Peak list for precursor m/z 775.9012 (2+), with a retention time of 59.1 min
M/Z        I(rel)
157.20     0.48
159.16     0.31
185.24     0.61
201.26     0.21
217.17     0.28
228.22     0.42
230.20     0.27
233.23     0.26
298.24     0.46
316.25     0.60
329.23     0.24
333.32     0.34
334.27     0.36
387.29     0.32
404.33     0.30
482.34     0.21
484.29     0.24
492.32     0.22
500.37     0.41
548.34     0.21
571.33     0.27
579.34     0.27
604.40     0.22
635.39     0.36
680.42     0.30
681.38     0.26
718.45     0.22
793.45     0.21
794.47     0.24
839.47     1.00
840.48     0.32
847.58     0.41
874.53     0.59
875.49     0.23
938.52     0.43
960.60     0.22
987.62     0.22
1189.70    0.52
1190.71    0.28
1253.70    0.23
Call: AIISDLVGFSPM(+15.99)ER - confident, 99%
Mods: oxidation on M12
Formula: C68H111N17O22S
Calculated mass: 1549.7810 Da
Error: +4.4 ppm
Intensity explained: 35%
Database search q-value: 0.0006
Observed mass: 1549.788 Da
Order taken from the database: A1-I2, S4-D5, G8-F9, P11-R14
Assigned peaks:
- y7, 839.47
- b2, 185.24
- a2 or y1-H2O, 157.20
- b3, 298.24
- y8, 938.52
- b5, 500.37
- y5, 635.39
- y7 13C, 840.48
- y11, 1253.70
- b5-H2O, 482.34
- y4, 548.34

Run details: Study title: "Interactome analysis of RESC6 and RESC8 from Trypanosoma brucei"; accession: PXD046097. The biological material was derived from Trypanosoma brucei. Conditions of this sample: strain: procyclic form 29-13; material: mitochondrial extract; extract: streptavidin pulldown of biotinylated proteins; genotype: parental (no TurboID). Protein cleavage by trypsin. The mass spectrometer used was Orbitrap Fusion Lumos, with HCD as the fragmentation method. The fragment scans are low resolution (about ±0.5 m/z).